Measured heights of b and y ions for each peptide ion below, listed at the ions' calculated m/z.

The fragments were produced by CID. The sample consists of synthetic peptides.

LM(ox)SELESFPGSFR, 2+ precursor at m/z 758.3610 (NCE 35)
261.127 5 b2
322.187 3 y2
348.159 2 b3
399.201 1 y7^2
409.219 2 y3
463.722 1 y8^2
466.241 5 y4
477.201 8 b4
520.264 1 y9^2
563.294 100 y5
590.285 5 b5
628.301 1 y11^2
710.362 23 y6
719.328 11 b6
797.394 39 y7
806.360 9 b7
926.437 32 y8
953.428 25 b8
1039.521 18 y9
1050.481 1 b9
1107.503 1 b10
1168.563 4 y10
1194.535 2 b11
1255.595 29 y11
1341.603 1 b12
1402.631 1 y12

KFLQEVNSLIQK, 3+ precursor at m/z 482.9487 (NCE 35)
147.113 4 y1
194.631 1 y3^2
195.131 1 b3^2
251.173 1 y4^2
259.160 2 b4^2
275.171 5 y2
276.171 2 b2
294.689 3 y5^2
323.682 15 b5^2
351.711 19 y6^2
373.216 57 b6^2
388.255 27 y3
389.255 12 b3
401.245 9 y7^2
430.237 20 b7^2
465.766 10 y8^2
473.753 10 b8^2
501.340 10 y4
517.313 10 b4
530.295 14 b9^2
586.837 8 b10^2
588.372 24 y5
646.356 71 b5
650.867 30 b11^2
659.872 2 y11^2
702.414 100 y6
745.424 11 b6
801.483 3 y7
859.467 2 b7
930.525 1 y8
946.499 1 b8
1059.583 1 b9
1171.668 1 y10
1172.667 1 b10

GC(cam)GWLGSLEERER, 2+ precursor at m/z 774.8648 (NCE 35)
218.059 1 b2
275.081 11 b3
304.162 25 y2
416.220 19 y6^2
459.736 4 y7^2
460.263 49 y3
461.160 33 b4
488.246 20 y8^2
544.788 32 y9^2
574.244 31 b5
589.305 89 y4
623.288 2 b11^2
631.266 8 b6
637.828 22 y10^2
666.339 100 y11^2
718.298 21 b7
718.348 21 y5
746.354 25 y12^2
831.382 18 b8
831.432 18 y6
918.464 13 y7
960.424 20 b9
975.485 42 y8
1088.569 20 y9
1089.467 20 b10
1245.568 15 b11
1274.649 2 y10
1331.670 4 y11
1374.611 80 b12

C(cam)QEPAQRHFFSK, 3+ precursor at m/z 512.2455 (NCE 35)
147.113 1 y1
234.145 4 y2
264.644 1 y4^2
289.096 15 b2
333.174 1 y5^2
381.213 5 y3
411.224 3 y6^2
418.139 17 b3
435.698 2 b7^2
475.254 2 y7^2
504.227 14 b8^2
510.772 1 y8^2
515.192 1 b4
528.282 3 y4
559.299 78 y9^2
577.762 9 b9^2
586.229 1 b5
623.820 100 y10^2
651.296 15 b10^2
665.341 2 y5
687.849 13 y11^2
694.812 17 b11^2
714.288 1 b6
821.442 1 y6
870.389 1 b7
949.500 1 y7
1007.448 1 b8

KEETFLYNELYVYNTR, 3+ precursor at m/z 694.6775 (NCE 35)
258.145 1 b2
276.167 3 y2
277.140 2 y4^2
318.155 1 b5^2
326.674 2 y5^2
374.697 1 b6^2
387.187 3 b3
390.210 20 y3
408.206 16 y6^2
456.229 2 b7^2
464.748 4 y7^2
488.235 6 b4
513.251 5 b8^2
529.269 1 y8^2
553.273 100 y4
577.772 37 b9^2
586.291 7 y9^2
634.314 87 b10^2
635.304 21 b5
652.341 69 y5
667.822 15 y10^2
715.846 43 b11^2
724.364 4 y11^2
748.388 17 b6
765.380 83 b12^2
815.405 99 y6
846.911 31 b13^2
903.933 14 b14^2
911.451 15 b7
928.489 14 y7
954.457 7 b15^2
1025.494 4 b8
1057.531 2 y8
1154.536 15 b9
1171.574 3 y9
1267.620 11 b10
1334.638 1 y10
1430.684 3 b11
1529.752 1 b12

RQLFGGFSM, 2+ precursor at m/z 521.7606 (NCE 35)
150.058 5 y1
237.090 52 y2
273.163 1 b4^2
285.167 5 b2
330.185 1 b6^2
384.159 10 y3
398.251 22 b3
403.719 8 b7^2
441.180 6 y4
447.235 61 b8^2
498.202 35 y5
545.319 35 b4
602.341 10 b5
645.270 19 y6
659.362 12 b6
758.354 4 y7
806.431 100 b7
886.413 1 y8
893.463 44 b8

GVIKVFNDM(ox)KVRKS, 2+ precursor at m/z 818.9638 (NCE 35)
234.145 1 y2
270.181 3 b3
390.246 11 y3
398.276 6 b4
437.245 2 b8^2
440.239 2 y7^2
489.314 8 y4
497.261 22 y8^2
497.345 22 b5
617.409 9 y5
620.329 4 y10^2
624.344 13 b11^2
644.413 10 b6
684.377 18 y11^2
702.395 17 b12^2
740.919 8 y12^2
758.456 14 b7
764.445 40 y6
766.443 100 b13^2
790.453 2 y13^2
873.483 29 b8
879.472 7 y7
993.515 16 y8
1020.518 2 b9
1140.583 37 y9
1148.613 5 b10
1239.651 22 y10
1247.682 6 b11
1367.746 4 y11
1403.783 1 b12
1480.830 1 y12
1531.878 1 b13